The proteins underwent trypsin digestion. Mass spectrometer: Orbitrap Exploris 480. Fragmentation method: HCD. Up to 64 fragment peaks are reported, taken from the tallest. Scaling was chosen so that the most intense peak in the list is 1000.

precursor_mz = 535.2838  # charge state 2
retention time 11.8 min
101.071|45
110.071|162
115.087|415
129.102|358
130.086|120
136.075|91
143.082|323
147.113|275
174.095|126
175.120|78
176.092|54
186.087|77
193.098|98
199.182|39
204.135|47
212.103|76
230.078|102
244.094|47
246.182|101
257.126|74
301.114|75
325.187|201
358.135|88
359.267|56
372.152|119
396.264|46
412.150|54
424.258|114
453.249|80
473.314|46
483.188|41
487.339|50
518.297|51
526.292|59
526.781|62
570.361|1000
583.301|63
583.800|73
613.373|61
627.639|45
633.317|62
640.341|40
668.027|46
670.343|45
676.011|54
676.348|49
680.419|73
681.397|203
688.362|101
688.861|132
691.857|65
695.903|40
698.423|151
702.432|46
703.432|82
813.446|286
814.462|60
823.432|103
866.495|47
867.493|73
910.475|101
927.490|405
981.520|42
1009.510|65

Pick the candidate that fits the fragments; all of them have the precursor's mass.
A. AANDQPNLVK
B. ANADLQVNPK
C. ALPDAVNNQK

A
b and y ion matches: 11 for A, 6 for B and 1 for C.

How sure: 99%
Interpreted peaks: imm Q at 101.071, a2 at 115.087, y1-H2O at 129.102, y1-NH3 at 130.086, b2 at 143.082, y1 at 147.113, internal-AN at 186.087, internal-PN at 212.103, internal-ND at 230.078, internal-DQ at 244.094, y2 at 246.182, b3 at 257.126, internal-AND at 301.114, internal-PNL at 325.187, internal-NDQ at 358.135, y3 at 359.267, b4 at 372.152, internal-PNLV at 424.258, internal-QPNL at 453.249, y4 at 473.314, b5-NH3 at 483.188, y5 at 570.361, y6-NH3 at 681.397, y6 at 698.423, y7 at 813.446, y8-NH3 at 910.475, y8 at 927.490